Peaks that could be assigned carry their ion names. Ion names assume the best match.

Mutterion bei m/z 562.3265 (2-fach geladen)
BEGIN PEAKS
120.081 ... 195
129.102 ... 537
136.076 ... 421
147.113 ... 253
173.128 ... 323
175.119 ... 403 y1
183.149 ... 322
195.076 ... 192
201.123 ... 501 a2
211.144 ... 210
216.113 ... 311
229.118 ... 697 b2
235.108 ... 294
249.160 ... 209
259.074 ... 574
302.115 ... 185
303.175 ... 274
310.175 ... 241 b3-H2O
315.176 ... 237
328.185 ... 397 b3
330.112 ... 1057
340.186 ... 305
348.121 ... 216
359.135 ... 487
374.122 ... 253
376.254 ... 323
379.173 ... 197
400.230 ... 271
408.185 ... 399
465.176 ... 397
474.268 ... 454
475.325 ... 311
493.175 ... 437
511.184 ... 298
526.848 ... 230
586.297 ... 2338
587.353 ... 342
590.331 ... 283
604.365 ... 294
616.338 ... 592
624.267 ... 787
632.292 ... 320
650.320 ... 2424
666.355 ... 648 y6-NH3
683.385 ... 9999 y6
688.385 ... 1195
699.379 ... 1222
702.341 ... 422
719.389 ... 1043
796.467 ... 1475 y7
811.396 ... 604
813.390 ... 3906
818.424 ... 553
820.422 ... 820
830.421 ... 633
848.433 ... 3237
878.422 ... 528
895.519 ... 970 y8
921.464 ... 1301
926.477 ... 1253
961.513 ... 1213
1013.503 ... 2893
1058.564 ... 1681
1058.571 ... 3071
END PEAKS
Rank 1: EVVLPPISNR
How sure: 90%
Mods: none
Molecular formula: C50H86N14O15
Theoretical neutral mass: 1122.6397 Da
Matched intensity: 26%
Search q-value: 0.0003
Protein: Saccharopine dehydrogenase NADP binding domain-containing protein (CHLRE_16g666050v5, A8JF72)
Position in protein: 255-264
Neutral mass: 1122.638 Da
Order not fixed by the main ion series: E1-V2, P5-N9

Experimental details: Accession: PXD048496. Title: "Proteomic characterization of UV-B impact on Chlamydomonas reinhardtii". Biological source: Chlamydomonas reinhardtii. Experimental condition: material: cells, membrane-enriched pellet; treatment: UV-B; time: 16 h; medium: High Salt Medium. Cleaved with trypsin. Instrument | Q Exactive HF.